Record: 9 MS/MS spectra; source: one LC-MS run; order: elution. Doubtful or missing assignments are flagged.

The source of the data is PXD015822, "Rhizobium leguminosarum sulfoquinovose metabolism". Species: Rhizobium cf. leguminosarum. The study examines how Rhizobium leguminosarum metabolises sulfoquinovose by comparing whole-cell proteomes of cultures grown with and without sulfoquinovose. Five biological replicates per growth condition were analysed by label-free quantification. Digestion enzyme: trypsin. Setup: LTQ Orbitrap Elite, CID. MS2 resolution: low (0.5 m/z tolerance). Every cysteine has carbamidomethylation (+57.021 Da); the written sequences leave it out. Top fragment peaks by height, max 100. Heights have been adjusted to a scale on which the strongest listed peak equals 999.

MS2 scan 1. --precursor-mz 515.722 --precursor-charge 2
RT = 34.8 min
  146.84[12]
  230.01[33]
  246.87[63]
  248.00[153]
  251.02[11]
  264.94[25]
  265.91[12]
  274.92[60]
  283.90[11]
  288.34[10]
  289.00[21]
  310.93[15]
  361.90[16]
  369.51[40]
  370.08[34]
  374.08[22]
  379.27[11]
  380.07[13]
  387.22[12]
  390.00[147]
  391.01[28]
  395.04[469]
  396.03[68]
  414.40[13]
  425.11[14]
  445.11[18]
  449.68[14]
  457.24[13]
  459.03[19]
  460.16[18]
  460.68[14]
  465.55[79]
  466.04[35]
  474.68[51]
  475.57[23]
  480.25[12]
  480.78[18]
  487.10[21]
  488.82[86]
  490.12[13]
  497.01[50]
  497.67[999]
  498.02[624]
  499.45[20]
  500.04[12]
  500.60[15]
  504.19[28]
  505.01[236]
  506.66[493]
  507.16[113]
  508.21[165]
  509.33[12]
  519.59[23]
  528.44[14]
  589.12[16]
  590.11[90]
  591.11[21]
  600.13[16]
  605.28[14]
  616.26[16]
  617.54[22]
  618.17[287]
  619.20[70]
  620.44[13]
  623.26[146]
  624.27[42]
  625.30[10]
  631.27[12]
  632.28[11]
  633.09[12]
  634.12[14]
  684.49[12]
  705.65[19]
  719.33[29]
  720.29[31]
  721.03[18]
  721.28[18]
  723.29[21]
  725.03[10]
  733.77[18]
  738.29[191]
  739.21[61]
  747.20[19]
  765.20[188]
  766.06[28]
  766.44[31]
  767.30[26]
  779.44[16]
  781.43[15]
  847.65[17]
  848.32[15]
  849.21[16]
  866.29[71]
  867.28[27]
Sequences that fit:
1. EYDDLM[Oxidation]TK [almost certain]
Modified residues: oxidation on M6
Elemental formula: C43H67N9O18S
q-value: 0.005
Explained peaks: 230.01 y2-18, 248.00 y2, 390.00 b3-18, 395.04 y3, 396.03 y3 M+1, 505.01 b4-18, 506.66 p-18^2+, 508.21 y4, 509.33 y4 M+1, 618.17 b5-18, 619.20 b5-18 M+1, 623.26 y5, 624.27 y5 M+1, 720.29 y6-18, 738.29 y6, 739.21 y6 M+1, 765.20 b6-18, 766.06 b6-18 M+1, 866.29 b7-18, 867.28 b7-18 M+1

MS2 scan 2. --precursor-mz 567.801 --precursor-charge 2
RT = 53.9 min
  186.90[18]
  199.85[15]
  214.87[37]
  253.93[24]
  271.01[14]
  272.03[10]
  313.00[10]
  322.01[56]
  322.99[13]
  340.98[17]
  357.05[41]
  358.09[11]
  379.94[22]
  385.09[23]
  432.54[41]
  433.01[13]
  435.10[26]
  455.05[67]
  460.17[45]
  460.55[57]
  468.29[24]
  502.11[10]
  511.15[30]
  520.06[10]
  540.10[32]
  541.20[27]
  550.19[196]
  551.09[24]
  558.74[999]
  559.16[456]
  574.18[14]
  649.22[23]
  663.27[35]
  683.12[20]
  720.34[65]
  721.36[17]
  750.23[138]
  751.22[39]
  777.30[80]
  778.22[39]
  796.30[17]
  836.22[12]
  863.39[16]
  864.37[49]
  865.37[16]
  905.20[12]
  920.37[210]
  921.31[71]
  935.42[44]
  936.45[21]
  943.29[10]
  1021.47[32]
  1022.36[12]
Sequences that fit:
1. QAASGGIDLFR [highly likely]
Modified residues: none
Elemental formula: C49H79N15O16
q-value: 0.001
Explained peaks: 253.93 b3-17, 322.01 y2, 432.54 y8^2+, 435.10 y3, 455.05 b6-17, 468.29 y9^2+, 550.19 y4, 551.09 y4 M+1, 558.74 p-18^2+, 663.27 y5, 720.34 y6, 721.36 y6 M+1, 777.30 y7, 778.22 y7 M+1, 864.37 y8, 865.37 y8 M+1, 935.42 y9, 936.45 y9 M+1

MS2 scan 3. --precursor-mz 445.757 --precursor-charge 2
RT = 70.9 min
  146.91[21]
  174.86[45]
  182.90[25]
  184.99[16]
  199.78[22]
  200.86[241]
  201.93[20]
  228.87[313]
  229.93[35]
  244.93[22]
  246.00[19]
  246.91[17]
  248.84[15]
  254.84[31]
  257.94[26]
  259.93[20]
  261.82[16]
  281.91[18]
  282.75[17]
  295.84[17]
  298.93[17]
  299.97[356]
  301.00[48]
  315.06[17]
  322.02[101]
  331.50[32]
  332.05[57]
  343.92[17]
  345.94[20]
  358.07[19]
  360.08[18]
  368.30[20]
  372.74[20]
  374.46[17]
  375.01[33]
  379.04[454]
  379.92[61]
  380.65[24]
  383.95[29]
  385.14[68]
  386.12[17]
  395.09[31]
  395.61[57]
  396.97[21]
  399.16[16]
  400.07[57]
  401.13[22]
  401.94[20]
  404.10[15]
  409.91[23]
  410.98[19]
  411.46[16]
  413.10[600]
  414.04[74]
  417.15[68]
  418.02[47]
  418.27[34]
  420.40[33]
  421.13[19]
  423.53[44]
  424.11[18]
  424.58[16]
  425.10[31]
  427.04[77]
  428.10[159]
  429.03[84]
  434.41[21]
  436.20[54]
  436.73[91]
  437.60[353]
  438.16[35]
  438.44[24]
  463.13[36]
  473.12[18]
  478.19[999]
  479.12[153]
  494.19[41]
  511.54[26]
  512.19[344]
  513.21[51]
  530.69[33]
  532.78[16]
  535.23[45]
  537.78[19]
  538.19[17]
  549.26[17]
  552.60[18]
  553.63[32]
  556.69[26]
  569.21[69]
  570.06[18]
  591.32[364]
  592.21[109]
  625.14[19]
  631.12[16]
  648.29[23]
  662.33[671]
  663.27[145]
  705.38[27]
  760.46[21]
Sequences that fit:
1. DIAVIGFR [less likely]
2. DLAVIGFR [less likely]
The sequence fits with Ile and with Leu.
Explained peaks for the leading candidate: 200.86 a2, 228.87 b2, 299.97 b3, 322.02 y2, 379.04 y3, 379.92 y3 M+1, 436.73 p-18^2+, 437.60 p-17^2+, 494.19 b5-18, 512.19 b5, 513.21 b5 M+1, 569.21 b6, 570.06 b6 M+1, 591.32 y5, 592.21 y5 M+1, 662.33 y6, 663.27 y6 M+1

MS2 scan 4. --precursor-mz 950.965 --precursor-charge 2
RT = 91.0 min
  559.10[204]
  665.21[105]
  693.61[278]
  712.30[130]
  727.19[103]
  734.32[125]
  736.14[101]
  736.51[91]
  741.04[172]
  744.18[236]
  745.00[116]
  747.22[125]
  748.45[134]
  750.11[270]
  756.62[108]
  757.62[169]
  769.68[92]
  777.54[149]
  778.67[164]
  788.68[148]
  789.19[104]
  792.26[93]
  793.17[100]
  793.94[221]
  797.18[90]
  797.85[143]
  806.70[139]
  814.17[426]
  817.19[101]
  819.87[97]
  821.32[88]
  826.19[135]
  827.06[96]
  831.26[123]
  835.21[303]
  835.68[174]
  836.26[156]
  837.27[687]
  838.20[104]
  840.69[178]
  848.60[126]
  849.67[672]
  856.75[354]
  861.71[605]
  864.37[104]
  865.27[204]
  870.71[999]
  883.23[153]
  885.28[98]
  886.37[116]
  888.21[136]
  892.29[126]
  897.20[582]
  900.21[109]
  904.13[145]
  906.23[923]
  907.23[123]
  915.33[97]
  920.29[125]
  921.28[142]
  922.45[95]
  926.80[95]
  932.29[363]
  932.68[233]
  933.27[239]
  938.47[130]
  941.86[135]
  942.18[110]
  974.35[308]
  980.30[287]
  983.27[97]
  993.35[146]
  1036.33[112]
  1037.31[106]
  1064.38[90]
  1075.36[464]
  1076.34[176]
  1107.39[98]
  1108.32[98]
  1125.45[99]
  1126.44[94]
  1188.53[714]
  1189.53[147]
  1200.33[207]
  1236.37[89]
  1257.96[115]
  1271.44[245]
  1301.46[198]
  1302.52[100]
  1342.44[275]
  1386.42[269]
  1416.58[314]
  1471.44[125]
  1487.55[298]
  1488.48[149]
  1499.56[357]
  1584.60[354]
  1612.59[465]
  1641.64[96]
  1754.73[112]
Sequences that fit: unidentified

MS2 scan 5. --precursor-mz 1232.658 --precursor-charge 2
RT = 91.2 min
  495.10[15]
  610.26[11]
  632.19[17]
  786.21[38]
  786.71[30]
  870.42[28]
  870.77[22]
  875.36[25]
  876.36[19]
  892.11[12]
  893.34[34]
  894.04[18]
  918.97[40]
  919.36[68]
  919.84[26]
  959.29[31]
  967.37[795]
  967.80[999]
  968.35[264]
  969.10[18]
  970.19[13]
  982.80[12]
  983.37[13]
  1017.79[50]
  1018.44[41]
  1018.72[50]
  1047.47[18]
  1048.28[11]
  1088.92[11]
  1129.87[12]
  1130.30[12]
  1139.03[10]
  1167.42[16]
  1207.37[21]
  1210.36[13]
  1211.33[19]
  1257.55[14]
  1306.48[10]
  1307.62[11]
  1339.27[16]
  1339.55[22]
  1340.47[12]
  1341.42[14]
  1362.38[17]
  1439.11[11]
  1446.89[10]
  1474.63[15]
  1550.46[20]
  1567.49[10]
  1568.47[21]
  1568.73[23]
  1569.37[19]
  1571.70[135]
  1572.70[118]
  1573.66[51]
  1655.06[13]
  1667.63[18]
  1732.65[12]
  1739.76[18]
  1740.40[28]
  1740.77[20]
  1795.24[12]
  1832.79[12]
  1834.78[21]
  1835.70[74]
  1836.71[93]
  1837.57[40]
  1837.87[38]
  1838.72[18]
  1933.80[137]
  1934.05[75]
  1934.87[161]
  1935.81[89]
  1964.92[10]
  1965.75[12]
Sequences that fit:
1. TSVAATPPPAPPAVNSSWQVAIFR [highly likely]
Modified residues: none
Elemental formula: C113H174N30O32
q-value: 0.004
Explained peaks: 786.21 y14^2+, 870.42 y16^2+, 875.36 b10-18, 893.34 b10, 918.97 y17^2+, 919.36 y7, 967.80 y18^2+, 1017.79 y19^2+, 1207.37 y10, 1571.70 y14, 1572.70 y14 M+1, 1836.71 y17, 1837.57 y17 M+1, 1933.80 y18

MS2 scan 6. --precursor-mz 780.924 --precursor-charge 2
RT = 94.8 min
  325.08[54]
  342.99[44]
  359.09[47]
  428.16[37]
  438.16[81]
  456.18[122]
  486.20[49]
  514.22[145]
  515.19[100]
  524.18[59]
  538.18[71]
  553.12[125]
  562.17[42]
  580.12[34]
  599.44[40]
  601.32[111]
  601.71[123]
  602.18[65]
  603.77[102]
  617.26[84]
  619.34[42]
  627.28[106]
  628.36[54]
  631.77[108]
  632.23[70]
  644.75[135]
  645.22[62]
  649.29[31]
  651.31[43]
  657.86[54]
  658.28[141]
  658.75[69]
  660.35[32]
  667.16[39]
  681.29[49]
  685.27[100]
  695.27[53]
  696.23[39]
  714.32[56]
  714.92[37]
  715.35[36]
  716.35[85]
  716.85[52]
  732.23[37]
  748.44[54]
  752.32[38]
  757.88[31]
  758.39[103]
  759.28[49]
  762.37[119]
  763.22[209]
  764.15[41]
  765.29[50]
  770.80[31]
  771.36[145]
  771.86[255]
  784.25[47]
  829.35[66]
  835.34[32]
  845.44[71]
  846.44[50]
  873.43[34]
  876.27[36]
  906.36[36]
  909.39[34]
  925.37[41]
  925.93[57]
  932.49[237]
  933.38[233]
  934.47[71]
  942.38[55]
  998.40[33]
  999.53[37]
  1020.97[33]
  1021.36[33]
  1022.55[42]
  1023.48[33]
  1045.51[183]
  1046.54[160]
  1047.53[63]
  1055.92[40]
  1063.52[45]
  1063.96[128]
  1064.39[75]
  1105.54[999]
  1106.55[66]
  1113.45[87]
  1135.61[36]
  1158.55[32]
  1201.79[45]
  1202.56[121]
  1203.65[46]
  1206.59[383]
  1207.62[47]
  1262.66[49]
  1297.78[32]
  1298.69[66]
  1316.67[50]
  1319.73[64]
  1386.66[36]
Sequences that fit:
1. AGIITPEMEFIAIR [highly likely]
Modified residues: none
Elemental formula: C71H117N17O20S
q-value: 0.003
Explained peaks: 428.16 a5, 438.16 b5-18, 456.18 b5, 553.12 y9^2+ or b6, 601.32 y5-18, 603.77 y10^2+, 619.34 y5, 748.44 y6, 771.86 p-18^2+, 942.38 b9, 1105.54 y9, 1106.55 y9 M+1, 1202.56 b11, 1203.65 b11 M+1, 1206.59 y10, 1207.62 y10 M+1, 1319.73 y11, 1386.66 b13

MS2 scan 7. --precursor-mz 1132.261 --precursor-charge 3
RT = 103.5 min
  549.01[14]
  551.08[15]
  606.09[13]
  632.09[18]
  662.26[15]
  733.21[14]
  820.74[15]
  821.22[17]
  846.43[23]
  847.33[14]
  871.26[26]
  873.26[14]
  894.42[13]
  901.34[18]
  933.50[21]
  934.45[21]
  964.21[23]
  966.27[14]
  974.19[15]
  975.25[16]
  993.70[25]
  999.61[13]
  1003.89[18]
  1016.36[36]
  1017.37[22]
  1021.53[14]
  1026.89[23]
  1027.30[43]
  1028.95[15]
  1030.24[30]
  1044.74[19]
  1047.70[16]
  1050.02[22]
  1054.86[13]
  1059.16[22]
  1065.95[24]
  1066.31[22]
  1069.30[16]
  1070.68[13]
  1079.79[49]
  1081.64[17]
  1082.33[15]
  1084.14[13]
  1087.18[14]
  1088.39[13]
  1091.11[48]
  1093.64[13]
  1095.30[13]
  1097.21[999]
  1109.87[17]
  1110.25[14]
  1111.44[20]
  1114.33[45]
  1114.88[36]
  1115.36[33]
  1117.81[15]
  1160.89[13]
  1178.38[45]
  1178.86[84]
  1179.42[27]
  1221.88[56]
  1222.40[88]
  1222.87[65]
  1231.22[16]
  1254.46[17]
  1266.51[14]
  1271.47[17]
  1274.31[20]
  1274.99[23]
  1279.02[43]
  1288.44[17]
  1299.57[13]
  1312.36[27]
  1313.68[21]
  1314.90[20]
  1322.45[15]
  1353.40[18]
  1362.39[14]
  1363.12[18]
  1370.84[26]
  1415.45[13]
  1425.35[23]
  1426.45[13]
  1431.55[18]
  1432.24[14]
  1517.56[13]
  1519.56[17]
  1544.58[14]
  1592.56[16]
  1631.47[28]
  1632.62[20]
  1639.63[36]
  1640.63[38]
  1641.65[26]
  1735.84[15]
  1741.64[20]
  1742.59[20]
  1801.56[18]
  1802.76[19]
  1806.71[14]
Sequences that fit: no reliable match

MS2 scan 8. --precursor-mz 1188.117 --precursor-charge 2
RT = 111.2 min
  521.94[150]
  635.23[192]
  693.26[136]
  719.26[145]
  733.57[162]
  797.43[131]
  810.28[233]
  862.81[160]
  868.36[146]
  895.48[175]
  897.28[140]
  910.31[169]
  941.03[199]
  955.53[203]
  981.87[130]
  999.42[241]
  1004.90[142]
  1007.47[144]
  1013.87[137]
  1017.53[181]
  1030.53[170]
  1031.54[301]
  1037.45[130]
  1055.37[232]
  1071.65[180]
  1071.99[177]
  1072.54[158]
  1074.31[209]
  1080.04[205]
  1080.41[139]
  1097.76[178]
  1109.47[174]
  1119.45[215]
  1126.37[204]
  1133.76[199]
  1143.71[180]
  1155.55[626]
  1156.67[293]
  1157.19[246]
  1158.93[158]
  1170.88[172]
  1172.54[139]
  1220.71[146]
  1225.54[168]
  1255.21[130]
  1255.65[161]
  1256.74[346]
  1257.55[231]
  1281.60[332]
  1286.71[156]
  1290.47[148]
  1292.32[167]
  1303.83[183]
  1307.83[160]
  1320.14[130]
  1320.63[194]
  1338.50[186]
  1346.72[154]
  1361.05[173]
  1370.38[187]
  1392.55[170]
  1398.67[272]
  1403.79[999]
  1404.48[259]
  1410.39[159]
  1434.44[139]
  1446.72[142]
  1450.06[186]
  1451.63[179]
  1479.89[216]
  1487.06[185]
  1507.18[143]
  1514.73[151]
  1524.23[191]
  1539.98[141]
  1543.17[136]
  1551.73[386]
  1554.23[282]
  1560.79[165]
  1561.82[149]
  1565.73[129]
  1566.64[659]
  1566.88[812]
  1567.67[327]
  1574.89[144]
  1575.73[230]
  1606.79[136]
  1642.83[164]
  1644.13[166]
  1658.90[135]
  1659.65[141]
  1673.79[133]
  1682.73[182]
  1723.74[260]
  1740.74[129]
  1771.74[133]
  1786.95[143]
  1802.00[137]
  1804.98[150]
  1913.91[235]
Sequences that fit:
1. VQYLTGFYFTPDAMAVTPILK [less likely]
Explained peaks: 955.53 b8-17, 1119.45 b9, 1155.55 y11, 1156.67 y11 M+1, 1220.71 b10, 1256.74 y12, 1257.55 y12 M+1, 1403.79 y13, 1566.88 y14, 1804.98 b16

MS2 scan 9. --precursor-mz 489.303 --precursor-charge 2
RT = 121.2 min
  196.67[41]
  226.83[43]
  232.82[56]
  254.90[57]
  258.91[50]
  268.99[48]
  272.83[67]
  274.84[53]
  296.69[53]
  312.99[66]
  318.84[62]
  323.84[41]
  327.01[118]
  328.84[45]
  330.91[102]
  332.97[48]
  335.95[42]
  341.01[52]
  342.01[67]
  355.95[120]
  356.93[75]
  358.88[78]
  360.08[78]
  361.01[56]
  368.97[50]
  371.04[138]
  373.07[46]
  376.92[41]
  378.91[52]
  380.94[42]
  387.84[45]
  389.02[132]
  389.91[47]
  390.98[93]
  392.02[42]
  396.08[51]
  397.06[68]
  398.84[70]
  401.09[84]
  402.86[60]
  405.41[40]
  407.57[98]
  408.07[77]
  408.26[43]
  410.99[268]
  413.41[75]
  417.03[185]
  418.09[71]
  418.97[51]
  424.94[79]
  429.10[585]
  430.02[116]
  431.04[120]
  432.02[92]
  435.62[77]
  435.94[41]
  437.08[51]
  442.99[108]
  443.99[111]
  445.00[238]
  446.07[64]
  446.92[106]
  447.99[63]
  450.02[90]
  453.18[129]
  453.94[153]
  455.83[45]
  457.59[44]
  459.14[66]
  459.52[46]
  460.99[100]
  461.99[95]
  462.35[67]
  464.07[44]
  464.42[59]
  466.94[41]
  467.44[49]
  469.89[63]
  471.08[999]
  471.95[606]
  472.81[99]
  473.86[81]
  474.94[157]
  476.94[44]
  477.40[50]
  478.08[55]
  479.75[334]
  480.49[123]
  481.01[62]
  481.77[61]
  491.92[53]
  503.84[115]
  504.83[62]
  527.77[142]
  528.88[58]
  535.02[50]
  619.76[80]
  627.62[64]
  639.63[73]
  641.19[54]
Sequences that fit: unidentified